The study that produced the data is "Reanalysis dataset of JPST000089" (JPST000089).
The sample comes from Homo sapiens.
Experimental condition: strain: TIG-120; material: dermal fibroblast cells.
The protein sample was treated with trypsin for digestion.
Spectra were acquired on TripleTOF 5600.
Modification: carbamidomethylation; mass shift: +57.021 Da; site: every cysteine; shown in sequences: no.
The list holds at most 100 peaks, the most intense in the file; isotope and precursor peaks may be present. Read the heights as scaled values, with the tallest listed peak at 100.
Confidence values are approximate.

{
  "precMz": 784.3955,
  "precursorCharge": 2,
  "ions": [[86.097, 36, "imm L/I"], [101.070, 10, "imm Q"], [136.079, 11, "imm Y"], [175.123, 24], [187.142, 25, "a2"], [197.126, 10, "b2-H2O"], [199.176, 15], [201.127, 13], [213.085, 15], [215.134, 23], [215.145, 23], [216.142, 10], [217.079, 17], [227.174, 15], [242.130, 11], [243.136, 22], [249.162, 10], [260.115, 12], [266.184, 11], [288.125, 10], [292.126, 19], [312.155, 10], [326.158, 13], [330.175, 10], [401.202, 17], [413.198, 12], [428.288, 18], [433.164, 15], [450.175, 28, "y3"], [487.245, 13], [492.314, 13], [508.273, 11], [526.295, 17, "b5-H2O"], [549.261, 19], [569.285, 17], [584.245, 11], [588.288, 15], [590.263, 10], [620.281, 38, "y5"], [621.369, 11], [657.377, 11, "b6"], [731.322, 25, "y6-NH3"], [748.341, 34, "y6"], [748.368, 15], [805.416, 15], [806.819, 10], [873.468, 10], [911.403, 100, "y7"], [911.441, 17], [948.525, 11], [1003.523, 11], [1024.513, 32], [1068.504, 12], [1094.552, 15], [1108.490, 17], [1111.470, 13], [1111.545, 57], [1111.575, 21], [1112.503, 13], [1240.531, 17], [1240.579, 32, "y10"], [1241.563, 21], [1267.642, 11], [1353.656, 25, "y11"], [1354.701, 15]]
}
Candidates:
- LTLESLYQAVCDR, probability 99%
Mods: only the fixed ones
Precursor error: +3.3 ppm
Bonds covered: 6 of 12
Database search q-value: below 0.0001
Species: Homo sapiens
Measured neutral mass: 1566.776 Da
Residues the ladder does not order: L1-T2, E4-L6, A9-V10, C11-R13